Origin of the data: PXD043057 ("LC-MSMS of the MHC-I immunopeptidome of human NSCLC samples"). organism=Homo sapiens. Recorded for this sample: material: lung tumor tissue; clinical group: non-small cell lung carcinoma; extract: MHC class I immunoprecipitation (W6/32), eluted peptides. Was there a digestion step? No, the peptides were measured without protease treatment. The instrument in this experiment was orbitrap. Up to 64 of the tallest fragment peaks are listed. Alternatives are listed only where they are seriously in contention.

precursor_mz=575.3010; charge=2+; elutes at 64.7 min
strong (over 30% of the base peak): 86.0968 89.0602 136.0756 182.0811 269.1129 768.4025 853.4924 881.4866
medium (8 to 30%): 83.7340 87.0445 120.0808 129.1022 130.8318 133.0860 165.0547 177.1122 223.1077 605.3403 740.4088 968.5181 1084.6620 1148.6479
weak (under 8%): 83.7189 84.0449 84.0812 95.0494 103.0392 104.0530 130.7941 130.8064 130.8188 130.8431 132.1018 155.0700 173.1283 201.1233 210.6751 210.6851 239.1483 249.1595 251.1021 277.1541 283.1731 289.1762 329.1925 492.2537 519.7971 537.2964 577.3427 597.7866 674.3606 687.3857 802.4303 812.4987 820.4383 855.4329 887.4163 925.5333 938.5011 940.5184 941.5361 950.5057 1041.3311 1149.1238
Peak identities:
86.0968 imm(L/I)
136.0756 imm(Y)
173.1283 internal-IS-CO
182.0811 y1
201.1233 internal-IS
249.1595 internal-YI-CO
251.1021 y2-H2O
269.1129 y2
277.1541 internal-YI
329.1925 b3
492.2537 b4
577.3427 a5
605.3403 b5
740.4088 a6
768.4025 b6
853.4924 a7
881.4866 b7
940.5184 a8
950.5057 b8-H2O
968.5181 b8
Top hit: TARYIYISY (secure)
Modifications: none; Elemental formula: C55H80N12O15; Calculated mass: 1148.5866 Da